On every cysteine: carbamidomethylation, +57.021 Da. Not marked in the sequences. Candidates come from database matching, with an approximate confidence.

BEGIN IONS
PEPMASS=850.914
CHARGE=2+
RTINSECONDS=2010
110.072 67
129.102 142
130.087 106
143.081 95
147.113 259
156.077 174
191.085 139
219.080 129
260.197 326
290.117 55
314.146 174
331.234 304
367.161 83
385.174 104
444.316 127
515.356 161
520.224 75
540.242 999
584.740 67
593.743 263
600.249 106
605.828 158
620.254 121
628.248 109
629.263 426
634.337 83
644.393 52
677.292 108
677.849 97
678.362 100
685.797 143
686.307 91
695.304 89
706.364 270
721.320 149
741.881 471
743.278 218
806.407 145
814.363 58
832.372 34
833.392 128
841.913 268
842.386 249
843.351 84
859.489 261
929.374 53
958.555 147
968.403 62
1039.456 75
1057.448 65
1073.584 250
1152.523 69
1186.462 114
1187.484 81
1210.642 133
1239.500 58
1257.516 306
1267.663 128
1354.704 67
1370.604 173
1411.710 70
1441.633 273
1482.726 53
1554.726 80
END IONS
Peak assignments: immonium H at 110.07, y1-H2O at 129.10, y1-NH3 at 130.09, y1 at 147.11, a2 at 191.09, b2 at 219.08, y2 at 260.20, b3 at 290.12, y3 at 331.23, y4 at 444.32, y5 at 515.36, b11-H2O^2 at 520.22, b12-H2O^2 at 584.74, b12^2 at 593.74, y11^2 at 605.83, b13-H2O^2 at 620.25, b7 at 628.25, b13^2 at 629.26, y12^2 at 634.34, y6 at 644.39, b14-NH3^2 at 677.29, y13^2 at 677.85, b14^2 at 685.80, y14^2 at 706.36, b15^2 at 721.32, y15^2 at 741.88, b8 at 743.28, precursor-H2O^2 at 841.91, y8 at 859.49, b10 at 929.37, y9 at 958.56, b11 at 1057.45, y10 at 1073.58, b12 at 1186.46, y11 at 1210.64, b13-H2O at 1239.50, b13 at 1257.52, y12 at 1267.66, y13 at 1354.70, b14 at 1370.60, y14 at 1411.71, b15 at 1441.63, b16 at 1554.73
Assignment: SMAGSGHN(+0.98)VSQEALAIK
ID confidence: 99%
Not ruled out: n/a
Theoretical neutral mass: 1699.8199 Da
Explained intensity: 70%
Cleavages seen: 15 of 16
Protein match: CMP-N-acetylneuraminate-beta-galactosamide-alpha-2,3-sialyltransferase 4 (ST3GAL4, Q11206)
Residues: 303-319
Residues the ladder does not order: S1-M2

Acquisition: The sample material stems from Homo sapiens. Protease for the digest: trypsin. Fragmentation was carried out by HCD.